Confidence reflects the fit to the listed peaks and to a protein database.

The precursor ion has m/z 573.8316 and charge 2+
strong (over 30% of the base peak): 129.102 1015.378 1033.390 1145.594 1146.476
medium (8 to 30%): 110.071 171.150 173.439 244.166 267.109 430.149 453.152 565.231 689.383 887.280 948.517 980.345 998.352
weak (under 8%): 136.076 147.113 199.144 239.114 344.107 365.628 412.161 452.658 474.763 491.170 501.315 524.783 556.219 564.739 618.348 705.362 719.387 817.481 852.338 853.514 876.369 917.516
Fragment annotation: 147.113 y1 +K, 244.166 y2 +P, 618.348 y6, 689.383 y7 +A, 817.481 y8 +K, 948.517 y9 +M, 474.763 y9++, 199.144 b2 +VV, 129.102 y1-H2O, 171.150 a2
Candidate: VVMKASSSLPK - highly likely
PTMs: none | Molecular formula: C50H91N13O15S | Backbone bonds with an ion: 6 of 10 | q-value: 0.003 | From protein: Leydig cell tumor 10 kDa protein homolog (C19orf53, Q9UNZ5) | Protein positions: 65-75

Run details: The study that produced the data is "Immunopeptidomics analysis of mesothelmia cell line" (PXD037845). Organism(s): Homo sapiens. Cryomilled cells lysed in IGEPAL buffer; HLA-I complexes captured with W6/32 antibody, eluted with 10% acetic acid, RP-HPLC fractionated into 48 fractions concatenated to 10; nanoLC C18 Orbitrap Fusion DDA, HCD, no enzyme. These peptides were analyzed without prior protease digestion. MS used: Orbitrap Fusion.